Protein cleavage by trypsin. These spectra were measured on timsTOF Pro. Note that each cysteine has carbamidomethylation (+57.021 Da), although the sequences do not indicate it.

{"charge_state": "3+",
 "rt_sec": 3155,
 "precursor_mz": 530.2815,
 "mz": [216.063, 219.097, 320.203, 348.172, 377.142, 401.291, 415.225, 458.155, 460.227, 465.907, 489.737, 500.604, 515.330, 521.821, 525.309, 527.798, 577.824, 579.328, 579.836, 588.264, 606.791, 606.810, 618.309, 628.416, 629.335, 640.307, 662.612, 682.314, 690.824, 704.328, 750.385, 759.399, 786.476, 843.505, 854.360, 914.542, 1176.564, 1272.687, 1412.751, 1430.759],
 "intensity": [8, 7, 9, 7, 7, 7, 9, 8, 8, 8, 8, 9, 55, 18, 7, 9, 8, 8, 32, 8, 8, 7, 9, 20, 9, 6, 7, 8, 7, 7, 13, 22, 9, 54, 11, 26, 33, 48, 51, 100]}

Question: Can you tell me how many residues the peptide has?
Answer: Residue count: 16.

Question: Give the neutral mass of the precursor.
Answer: Computed: 1587.823 Da. Method: (m/z − 1.00728) × 3.

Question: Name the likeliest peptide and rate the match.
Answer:
* ASGTN[Deamidated]DKAGSALNLLR | 0.95

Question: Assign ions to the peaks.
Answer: 1430.759 y14; 515.330 y4; 843.505 y8; 1412.751 y14-H2O; 1272.687 y12; 914.542 y9; 759.399 y15++; 628.416 y5; 521.821 y10++; 750.385 y15-H2O++; 786.476 y7; 579.328 y11++; 401.291 y3

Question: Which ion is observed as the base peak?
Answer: Ion y14 is the peak at m/z 1430.759: the last 14 residues (GTNDKAGSALNLLR), charge 1+.